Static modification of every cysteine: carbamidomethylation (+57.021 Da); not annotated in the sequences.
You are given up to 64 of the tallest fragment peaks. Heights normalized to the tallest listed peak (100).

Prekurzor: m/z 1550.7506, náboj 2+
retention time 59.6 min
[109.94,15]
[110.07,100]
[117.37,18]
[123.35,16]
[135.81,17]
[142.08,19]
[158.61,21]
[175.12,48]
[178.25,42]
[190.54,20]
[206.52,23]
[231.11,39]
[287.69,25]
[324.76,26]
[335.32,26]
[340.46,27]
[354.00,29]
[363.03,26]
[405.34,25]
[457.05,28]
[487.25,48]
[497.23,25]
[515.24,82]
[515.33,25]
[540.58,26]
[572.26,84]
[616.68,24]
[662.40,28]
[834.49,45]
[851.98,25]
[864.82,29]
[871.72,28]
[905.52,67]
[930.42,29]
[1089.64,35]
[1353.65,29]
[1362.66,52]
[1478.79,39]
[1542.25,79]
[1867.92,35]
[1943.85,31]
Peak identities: p-NH3++ (1542.25); y8 (905.52); y1 (175.12); y7 (834.49); y14 (1478.79); y18 (1867.92); y10 (1089.64); b8 (930.42); y5 (662.40); b4-H2O (497.23); y4 (515.33)
Top hit: FGFYGPNFTTTSACASSTNAIATAFNLIR
Certainty: 0.90
Alternative assignments: none found
Mods: only the fixed ones
Monoisotopic mass: 3099.4760 Da
Explained intensity: 31%
Backbone bonds with an ion: 9 of 28
Source protein: 3-oxoacyl-[acyl-carrier-protein] synthase 2 (fabF, A0A2G9IH78)
Residues: 153-181
Organism: Prevotella intermedia
Stretches of unproven order: F1-F8, S12-A15, S16-N19, A20-I21, T23-A24, N26-I28

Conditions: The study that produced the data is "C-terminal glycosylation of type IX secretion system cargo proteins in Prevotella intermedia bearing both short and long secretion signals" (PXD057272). Organism of origin: Prevotella intermedia ATCC 25611 = DSM 20706. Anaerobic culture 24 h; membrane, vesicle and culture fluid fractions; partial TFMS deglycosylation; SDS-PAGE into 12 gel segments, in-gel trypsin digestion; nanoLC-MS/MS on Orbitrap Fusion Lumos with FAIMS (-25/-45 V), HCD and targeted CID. Experimental condition: strain: ATCC 25611; medium: brain-heart infusion and tryptic soy broth with hemin, vitamin K and cysteine; time: 24 h growth. The proteins underwent trypsin digestion. MS/MS acquired on Orbitrap Fusion Lumos.